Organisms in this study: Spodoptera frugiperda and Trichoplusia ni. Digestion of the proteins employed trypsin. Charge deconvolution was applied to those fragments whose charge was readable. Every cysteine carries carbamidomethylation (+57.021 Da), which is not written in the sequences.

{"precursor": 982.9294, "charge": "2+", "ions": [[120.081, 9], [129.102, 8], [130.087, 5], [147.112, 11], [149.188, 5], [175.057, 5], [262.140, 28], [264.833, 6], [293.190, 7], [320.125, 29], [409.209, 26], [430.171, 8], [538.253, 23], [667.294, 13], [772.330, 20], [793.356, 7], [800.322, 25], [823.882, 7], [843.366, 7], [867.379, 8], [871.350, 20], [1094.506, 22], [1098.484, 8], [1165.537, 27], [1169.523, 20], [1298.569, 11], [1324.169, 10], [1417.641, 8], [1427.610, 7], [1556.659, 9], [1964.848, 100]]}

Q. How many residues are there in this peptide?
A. It has 17 residues.

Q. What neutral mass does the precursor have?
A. It comes to 1963.844 Da, via (m/z − 1.00728) × 2.

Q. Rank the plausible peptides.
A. FGDLDDHALNAEEEFDK (firm, 99%)

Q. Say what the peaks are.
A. y1 +K 147.112, y2 +D 262.140, y3 +F 409.209, y4 +E 538.253, y5 +E 667.294, y7 +AE 867.379, y9 +LN 1094.506, y10 +A 1165.537, b3 +FGD 320.125, b7 800.322, b10 +ALN 1098.484, b11 +A 1169.523, b12 +E 1298.569, b13 +E 1427.610, b14 +E 1556.659, y1-H2O 129.102, y1-NH3 130.087, b15-H2O++ 843.366, a7 772.330, precursor 1964.848, F immonium 120.081

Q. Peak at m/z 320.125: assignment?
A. The peak at m/z 320.125 is assigned to b3, which represents the first 3 residues (FGD), charge 1+.